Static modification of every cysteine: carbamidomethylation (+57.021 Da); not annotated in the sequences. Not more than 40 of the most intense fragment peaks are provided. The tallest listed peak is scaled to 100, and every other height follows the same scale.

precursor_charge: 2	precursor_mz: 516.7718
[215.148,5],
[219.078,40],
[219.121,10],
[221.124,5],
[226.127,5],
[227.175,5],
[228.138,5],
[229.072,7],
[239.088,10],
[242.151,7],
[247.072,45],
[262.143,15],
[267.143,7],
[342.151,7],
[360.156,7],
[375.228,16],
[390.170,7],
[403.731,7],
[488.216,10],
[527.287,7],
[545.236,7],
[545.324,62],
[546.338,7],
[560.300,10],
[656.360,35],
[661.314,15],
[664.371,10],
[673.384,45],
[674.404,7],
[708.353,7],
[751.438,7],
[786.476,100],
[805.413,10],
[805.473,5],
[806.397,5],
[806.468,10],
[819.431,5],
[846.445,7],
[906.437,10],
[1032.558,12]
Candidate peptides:
* DMLQGLLDK | 99%
PTMs: none; Elemental formula: C44H77N11O15S; Calculated mass: 1031.5321 Da; Matched intensity: 66%; Order not fixed by the main ion series: D1-M2, D8-K9
Annotation:
219.078 → a2
227.175 → internal-LL
242.151 → internal-LQ
247.072 → b2
262.143 → y2
342.151 → b3-18
360.156 → b3
375.228 → y3
488.216 → b4
545.236 → b5
545.324 → y5
656.360 → y6-17
673.384 → y6
786.476 → y7

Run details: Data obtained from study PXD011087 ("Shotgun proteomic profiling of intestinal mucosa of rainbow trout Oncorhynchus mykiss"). This sample is of Oncorhynchus mykiss origin. Proteins were digested with trypsin. Source instrument: TripleTOF 5600.